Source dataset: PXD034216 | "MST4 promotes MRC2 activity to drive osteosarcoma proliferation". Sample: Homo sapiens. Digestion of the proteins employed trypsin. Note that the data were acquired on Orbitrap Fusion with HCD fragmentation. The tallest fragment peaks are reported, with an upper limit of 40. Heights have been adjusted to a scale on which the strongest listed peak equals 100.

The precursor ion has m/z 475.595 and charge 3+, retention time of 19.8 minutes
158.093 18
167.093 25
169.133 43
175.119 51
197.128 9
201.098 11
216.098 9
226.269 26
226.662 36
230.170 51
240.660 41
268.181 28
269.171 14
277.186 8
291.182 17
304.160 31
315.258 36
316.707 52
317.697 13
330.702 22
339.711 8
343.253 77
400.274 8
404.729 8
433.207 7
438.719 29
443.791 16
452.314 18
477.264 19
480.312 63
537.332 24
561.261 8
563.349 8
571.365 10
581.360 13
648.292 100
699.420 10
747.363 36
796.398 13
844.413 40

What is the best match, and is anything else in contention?
[+229.1629]-IHTPVSQEER
Conf.: almost certain, 99%
Lower-ranked matches: none close

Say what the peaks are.
158.093	y1-NH3
169.133	int. PV-CO
175.119	y1
197.128	int. PV
216.098	int. SQ
230.170	cleaved tag
240.660	b2++
291.182	b3++
304.160	y2
315.258	a1
330.702	b4-H2O++
339.711	b4++
343.253	b1
433.207	y3
452.314	a2
480.312	b2
561.261	y4
563.349	b3-H2O
581.360	b3
648.292	y5
747.363	y6
844.413	y7

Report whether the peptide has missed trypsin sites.
No site was missed.

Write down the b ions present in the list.
b1, b2, b3 and b4.